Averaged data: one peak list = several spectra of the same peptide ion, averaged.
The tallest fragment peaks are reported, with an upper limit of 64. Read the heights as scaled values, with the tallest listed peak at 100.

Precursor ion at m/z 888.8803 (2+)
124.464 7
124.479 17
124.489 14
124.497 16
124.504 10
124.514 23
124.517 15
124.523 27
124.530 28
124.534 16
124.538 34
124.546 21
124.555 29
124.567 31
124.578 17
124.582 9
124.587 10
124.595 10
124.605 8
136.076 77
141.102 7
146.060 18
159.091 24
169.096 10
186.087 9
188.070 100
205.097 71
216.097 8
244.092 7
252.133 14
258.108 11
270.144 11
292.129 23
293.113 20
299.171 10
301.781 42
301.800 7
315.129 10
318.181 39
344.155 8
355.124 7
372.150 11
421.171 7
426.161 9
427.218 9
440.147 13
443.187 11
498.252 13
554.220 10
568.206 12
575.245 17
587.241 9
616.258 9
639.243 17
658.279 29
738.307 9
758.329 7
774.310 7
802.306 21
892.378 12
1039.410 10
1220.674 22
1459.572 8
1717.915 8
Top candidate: GAYEM[+15.9949]AYSQQENALW
Confidence: firm
PTMs: oxidation on M5
Elemental formula: C78H109N19O27S
Matched intensity: 34%
Backbone bonds with an ion: 7 of 14
Protein's organism: Escherichia coli
Marked peaks:
136.076 Imm-Y
205.097 y1
318.181 y2
159.091 Imm-W
292.129 b3
802.306 b7
639.243 b6
575.245 b6-CH4SO
440.147 int(YEM[+15.9949])
568.206 b5
443.187 int(QENA)
372.150 int(QEN)
315.129 int(ENA)
299.171 int(NAL)
738.307 b7-CH4SO
344.155 int(SQQ)
1459.572 b13
421.171 b4
774.310 a7

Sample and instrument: Taxon: Escherichia coli. Precursor fragmentation: HCD.